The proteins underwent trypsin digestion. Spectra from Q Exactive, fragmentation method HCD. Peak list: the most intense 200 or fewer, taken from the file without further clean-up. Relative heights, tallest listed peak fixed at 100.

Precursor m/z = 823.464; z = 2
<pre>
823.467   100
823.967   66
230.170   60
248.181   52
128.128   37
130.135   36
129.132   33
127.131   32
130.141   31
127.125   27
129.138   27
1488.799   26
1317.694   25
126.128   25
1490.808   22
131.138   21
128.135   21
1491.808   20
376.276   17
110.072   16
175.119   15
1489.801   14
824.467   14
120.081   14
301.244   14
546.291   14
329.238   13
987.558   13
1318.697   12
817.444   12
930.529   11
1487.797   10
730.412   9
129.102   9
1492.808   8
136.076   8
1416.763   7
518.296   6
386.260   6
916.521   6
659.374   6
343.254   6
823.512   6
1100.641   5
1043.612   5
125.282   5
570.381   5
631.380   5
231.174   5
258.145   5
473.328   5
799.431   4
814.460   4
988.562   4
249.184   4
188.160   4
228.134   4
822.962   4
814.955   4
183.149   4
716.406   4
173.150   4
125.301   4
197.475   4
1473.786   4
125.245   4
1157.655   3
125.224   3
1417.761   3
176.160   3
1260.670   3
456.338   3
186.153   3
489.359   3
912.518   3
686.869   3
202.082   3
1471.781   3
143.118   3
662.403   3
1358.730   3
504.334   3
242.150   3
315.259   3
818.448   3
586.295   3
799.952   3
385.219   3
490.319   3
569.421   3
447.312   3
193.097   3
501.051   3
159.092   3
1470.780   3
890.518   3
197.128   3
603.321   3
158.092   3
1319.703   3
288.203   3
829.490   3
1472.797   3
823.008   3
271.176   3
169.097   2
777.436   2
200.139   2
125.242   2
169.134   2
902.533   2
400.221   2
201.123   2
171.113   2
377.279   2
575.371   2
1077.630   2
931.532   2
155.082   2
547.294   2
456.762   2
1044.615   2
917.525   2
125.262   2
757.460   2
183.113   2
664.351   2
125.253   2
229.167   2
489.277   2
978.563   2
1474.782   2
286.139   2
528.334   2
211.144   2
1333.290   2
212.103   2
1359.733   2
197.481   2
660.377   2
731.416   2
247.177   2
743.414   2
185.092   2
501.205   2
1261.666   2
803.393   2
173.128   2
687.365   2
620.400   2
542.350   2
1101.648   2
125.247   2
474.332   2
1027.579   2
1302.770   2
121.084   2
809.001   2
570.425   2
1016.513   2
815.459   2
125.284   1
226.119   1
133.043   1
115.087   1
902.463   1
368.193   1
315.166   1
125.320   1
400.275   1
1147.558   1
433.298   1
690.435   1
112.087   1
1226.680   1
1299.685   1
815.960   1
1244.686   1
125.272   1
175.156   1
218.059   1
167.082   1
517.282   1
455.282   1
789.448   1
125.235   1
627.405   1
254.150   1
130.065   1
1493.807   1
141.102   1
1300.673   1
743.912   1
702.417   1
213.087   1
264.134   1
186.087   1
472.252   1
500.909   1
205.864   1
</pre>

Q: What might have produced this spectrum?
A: (tmt)-VGC(cam)IASLLNSNIR - very strong, 99%

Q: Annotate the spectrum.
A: 112.087 immonium R-NH3, 126.128 reporter, 127.125 reporter, 127.131 reporter, 128.128 reporter, 128.135 reporter, 129.132 reporter, 129.138 reporter, 130.135 reporter, 130.141 reporter, 131.138 reporter, 133.043 immonium C(cam), 158.092 y1-NH3, 175.119 y1, 230.170 intact tag, 231.174 intact tag iso1, 271.176 y2-NH3, 288.203 y2, 301.244 a1, 315.166 int(LNS), 329.238 b1, 385.219 y3-NH3, 386.260 b2, 472.252 y4-NH3, 489.277 y4, 518.296 a3, 546.291 b3, 547.294 b3 iso1, 586.295 y5-NH3, 603.321 y5, 631.380 a4, 659.374 b4, 660.377 b4 iso1, 702.417 a5, 716.406 y6, 730.412 b5, 731.416 b5 iso1, 789.448 a6, 799.431 b6-H2O, 814.460 parent-H2O++, 814.955 parent-H2O++ iso1, 815.459 parent-H2O++ iso2, 815.960 parent-H2O++ iso3, 817.444 b6, 818.448 b6 iso1, 823.467 parent++, 823.967 parent++ iso1, 824.467 parent++ iso2, 829.490 y7, 902.533 a7, 912.518 b7-H2O, 916.521 y8, 917.525 y8 iso1, 930.529 b7, 931.532 b7 iso1, 987.558 y9, 988.562 y9 iso1, 1043.612 b8, 1044.615 b8 iso1, 1100.641 y10, 1101.648 y10 iso1, 1157.655 b9, 1226.680 b10-H2O, 1244.686 b10, 1260.670 y11, 1261.666 y11 iso1, 1299.685 y12-H2O, 1317.694 y12, 1318.697 y12 iso1, 1319.703 y12 iso2, 1358.730 b11, 1359.733 b11 iso1